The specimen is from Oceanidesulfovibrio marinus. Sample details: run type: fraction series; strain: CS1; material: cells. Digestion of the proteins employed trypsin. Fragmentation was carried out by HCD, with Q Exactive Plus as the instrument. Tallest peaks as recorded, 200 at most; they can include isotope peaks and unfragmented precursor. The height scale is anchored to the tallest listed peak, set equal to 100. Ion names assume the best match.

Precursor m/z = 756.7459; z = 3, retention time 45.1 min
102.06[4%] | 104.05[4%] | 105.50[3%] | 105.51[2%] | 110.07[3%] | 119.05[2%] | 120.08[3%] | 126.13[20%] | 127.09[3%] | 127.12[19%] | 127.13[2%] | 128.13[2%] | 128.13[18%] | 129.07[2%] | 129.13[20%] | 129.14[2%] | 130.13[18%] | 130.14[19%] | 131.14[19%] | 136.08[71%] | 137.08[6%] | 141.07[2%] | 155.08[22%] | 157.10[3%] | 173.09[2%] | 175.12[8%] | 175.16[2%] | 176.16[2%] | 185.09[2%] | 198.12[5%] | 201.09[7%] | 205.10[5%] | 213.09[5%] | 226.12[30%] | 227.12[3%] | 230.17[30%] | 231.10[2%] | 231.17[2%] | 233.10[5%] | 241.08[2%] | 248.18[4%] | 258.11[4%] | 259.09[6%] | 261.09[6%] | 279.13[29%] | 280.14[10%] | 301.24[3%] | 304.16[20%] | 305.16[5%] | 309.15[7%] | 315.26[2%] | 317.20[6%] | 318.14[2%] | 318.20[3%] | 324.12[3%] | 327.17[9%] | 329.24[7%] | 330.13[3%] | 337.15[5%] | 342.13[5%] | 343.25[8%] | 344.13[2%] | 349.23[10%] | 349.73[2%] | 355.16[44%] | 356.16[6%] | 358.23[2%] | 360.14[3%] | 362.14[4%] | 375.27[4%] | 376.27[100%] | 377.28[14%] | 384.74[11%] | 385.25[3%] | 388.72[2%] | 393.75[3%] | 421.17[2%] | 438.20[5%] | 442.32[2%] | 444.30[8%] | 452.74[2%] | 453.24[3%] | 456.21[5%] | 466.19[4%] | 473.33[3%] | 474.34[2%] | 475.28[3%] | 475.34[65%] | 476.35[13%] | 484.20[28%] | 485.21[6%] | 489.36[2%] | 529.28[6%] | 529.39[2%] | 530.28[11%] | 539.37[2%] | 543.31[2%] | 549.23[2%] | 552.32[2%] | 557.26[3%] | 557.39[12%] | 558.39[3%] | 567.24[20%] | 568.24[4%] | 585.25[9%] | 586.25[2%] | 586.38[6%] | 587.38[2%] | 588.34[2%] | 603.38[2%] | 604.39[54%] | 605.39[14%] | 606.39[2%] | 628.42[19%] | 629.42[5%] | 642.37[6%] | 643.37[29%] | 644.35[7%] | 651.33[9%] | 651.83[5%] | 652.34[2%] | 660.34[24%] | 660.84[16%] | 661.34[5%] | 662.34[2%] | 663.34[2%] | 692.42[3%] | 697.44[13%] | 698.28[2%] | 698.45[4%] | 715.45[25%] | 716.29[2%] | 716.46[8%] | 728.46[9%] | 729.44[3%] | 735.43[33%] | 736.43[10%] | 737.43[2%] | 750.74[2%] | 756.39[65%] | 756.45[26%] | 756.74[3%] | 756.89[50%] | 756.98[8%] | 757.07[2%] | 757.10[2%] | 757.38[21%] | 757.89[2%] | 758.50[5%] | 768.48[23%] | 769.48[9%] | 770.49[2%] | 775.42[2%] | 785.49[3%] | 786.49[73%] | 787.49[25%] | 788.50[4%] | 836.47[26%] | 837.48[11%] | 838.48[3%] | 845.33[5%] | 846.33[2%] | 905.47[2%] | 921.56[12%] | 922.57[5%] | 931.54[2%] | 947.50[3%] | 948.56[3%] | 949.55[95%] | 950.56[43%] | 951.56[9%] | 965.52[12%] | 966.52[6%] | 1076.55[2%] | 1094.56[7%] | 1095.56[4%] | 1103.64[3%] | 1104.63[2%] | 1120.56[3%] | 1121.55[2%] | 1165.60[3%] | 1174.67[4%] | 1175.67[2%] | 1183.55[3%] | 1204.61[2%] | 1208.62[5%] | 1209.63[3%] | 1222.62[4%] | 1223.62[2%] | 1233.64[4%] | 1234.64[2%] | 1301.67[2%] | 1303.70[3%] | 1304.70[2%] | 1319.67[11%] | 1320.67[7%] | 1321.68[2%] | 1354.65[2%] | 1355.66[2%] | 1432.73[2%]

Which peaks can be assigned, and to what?
* 376.27 = y1 +K[TMT6plex]
* 475.34 = y2 +V
* 604.39 = y3 +E
* 735.43 = y4 +M
* 836.47 = y5 +T
* 965.52 = y6 +E
* 1094.56 = y7 +E
* 1165.60 = y8 +A
* 1222.62 = y9 +G
* 1319.67 = y10 +P
* 660.34 = y10++
* 343.25 = b1 +[TMT6plex]-I
* 444.30 = b2 +T
* 557.39 = b3 +I
* 628.42 = b4 +A
* 715.45 = b5 +S
* 786.49 = b6 +A
* 949.55 = b7 +Y
* 1103.64 = b9 +PG
* 1174.67 = b10 +A
* 1303.70 = b11 +E
* 586.38 = y3-H2O
* 947.50 = y6-H2O
* 1076.55 = y7-H2O
* 1204.61 = y9-H2O
* 1301.67 = y10-H2O
* 651.33 = y10-H2O++
* 539.37 = b3-H2O
* 697.44 = b5-H2O
* 768.48 = b6-H2O
* 931.54 = b7-H2O
* 315.26 = a1
* 529.39 = a3
* 758.50 = a6
* 921.56 = a7
* 750.74 = precursor-H2O+++
* 127.09 = int(PG-CO)
* 129.07 = int(GA)
* 155.08 = int(PG)
* 173.09 = int(AE-CO)
* 201.09 = int(AE)
* 205.10 = int(TM-CO)
* 213.09 = int(ET-H2O)
* 226.12 = int(PGA)
* 231.10 = int(ET)
* 233.10 = int(TM)
* 241.08 = int(EE-H2O)
* 258.11 = int(GAE)
* 259.09 = int(EE)
* 261.09 = int(ME)
* 318.14 = int(YPG)
* 330.13 = int(AEE)
* 342.13 = int(EET-H2O)
* 344.13 = int(ETM-H2O)
* 355.16 = int(PGAE)
* 360.14 = int(EET)
* 362.14 = int(ETM)
* 484.20 = int(PGAEE)
* 585.25 = int(PGAEET)
* 102.06 = Imm-E
* 104.05 = Imm-M
* 136.08 = Imm-Y
* 230.17 = cleaved tag
* 126.13 = reporter ion
* 127.12 = reporter ion
* 127.13 = reporter ion
* 128.13 = reporter ion
* 128.13 = reporter ion
* 129.13 = reporter ion
* 129.14 = reporter ion
* 130.13 = reporter ion
* 130.14 = reporter ion
* 131.14 = reporter ion
* 137.08 = Imm-Y 13C
* 227.12 = int(PGA) 13C
* 231.17 = cleaved tag 13C
* 356.16 = int(PGAE) 13C
* 377.28 = y1 13C
* 476.35 = y2 13C
* 485.21 = int(PGAEE) 13C
* 558.39 = b3 13C
* 586.25 = int(PGAEET) 13C
* 587.38 = y3-H2O 13C
* 605.39 = y3 13C
* 606.39 = y3 13C2
* 629.42 = b4 13C
* 651.83 = y10-H2O++ 13C
* 652.34 = y10-H2O++ 13C2
* 660.84 = y10++ 13C
* 661.34 = y10++ 13C2
* 698.45 = b5-H2O 13C
* 716.46 = b5 13C
* 736.43 = y4 13C
* 737.43 = y4 13C2
* 769.48 = b6-H2O 13C
* 770.49 = b6-H2O 13C2
* 787.49 = b6 13C
* 788.50 = b6 13C2
* 837.48 = y5 13C
* 838.48 = y5 13C2
* 922.57 = a7 13C
* 950.56 = b7 13C
* 951.56 = b7 13C2
* 966.52 = y6 13C
* 1095.56 = y7 13C
* 1175.67 = b10 13C
* 1223.62 = y9 13C
* 1304.70 = b11 13C
* 1320.67 = y10 13C
* 1321.68 = y10 13C2

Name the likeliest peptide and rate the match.
[TMT6plex]-ITIASAYPGAEETMEVK[TMT6plex] - 99%

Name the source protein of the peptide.
Cell shape-determining protein MreB (mreB, A0A6P1ZK34), residues 221 to 237.

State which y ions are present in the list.
y1, y2, y3, y4, y5, y6, y7, y8, y9 and y10.

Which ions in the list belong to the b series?
b1, b2, b3, b4, b5, b6, b7, b9, b10 and b11.